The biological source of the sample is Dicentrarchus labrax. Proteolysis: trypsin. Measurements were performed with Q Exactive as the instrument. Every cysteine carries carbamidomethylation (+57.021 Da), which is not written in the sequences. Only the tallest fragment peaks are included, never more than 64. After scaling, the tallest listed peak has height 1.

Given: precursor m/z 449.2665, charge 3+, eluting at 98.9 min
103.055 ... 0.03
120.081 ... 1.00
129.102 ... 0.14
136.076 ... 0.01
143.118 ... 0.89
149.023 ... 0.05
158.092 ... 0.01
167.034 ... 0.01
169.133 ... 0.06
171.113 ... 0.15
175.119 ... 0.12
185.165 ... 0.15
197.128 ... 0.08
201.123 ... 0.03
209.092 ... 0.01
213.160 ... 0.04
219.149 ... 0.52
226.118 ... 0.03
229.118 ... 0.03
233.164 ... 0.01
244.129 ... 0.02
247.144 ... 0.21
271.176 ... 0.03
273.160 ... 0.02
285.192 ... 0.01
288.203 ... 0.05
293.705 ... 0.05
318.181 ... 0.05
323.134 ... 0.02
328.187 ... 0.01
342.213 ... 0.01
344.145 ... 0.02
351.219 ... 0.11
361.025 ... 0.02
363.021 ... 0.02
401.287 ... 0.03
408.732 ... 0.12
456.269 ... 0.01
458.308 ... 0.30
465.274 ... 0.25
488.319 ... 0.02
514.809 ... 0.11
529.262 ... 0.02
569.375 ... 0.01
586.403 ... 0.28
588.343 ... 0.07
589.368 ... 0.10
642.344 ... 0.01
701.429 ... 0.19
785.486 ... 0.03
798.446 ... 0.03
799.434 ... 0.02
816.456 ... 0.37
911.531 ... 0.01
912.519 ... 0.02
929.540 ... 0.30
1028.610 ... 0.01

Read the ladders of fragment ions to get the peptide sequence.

Since the precursor at m/z 449.2665 has charge 3+, its neutral mass is 1344.778 Da.

The y ladder begins at 19.018 (water plus a proton) and is read from the C-terminus:
y1 175.119: +156.101 = R
y2 288.203: +113.084 = L/I
y3 401.287: +113.084 = L/I
y4 458.308: +57.021 = G
y5 586.403: +128.095 = K
y6 701.429: +115.026 = D
y7 816.456: +115.027 = D
y8 929.540: +113.084 = L/I
y9 1028.610: +99.070 = V
Delta mass, final y ion to intact peptide (MH+): 317.17 = a gap of unknown composition

Reading the b ions from the N-terminus, with a proton (1.007) as the start:
b2 171.113: +170.106 = a gap, perhaps A + V, or G + L/I
b3 318.181: +147.068 = F

These singly charged ions give only part of the sequence: {170.106}FVLDDKGLLR. Any L could be I.

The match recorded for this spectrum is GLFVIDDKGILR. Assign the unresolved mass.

The gap of 170.106 is GL, calculated 170.106.
Peptide mass: 1344.777 Da (calculated).

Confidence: 0.99
Fragment matches: 120.08 = immonium F, 143.12 = a2, 158.09 = y1-NH3, 171.11 = b2, 175.12 = y1, 185.17 = VI-CO internal, 201.12 = ID-CO internal, 213.16 = VI internal, 219.15 = FV-CO internal, 229.12 = ID internal, 244.13 = DK internal, 247.14 = FV internal, 271.18 = y2-NH3, 285.19 = y5-NH3++, 288.20 = y2, 293.71 = y5++, 318.18 = b3, 328.19 = VID internal, 342.21 = y6-H2O++, 344.15 = IDD internal, 351.22 = y6++, 401.29 = y3, 408.73 = y7++, 456.27 = y8-H2O++, 458.31 = y4, 465.27 = y8++, 514.81 = y9++, 569.38 = y5-NH3, 586.40 = y5, 588.34 = y10++, 701.43 = y6, 798.45 = y7-H2O, 799.43 = y7-NH3, 816.46 = y7, 911.53 = y8-H2O, 912.52 = y8-NH3, 929.54 = y8, 1028.61 = y9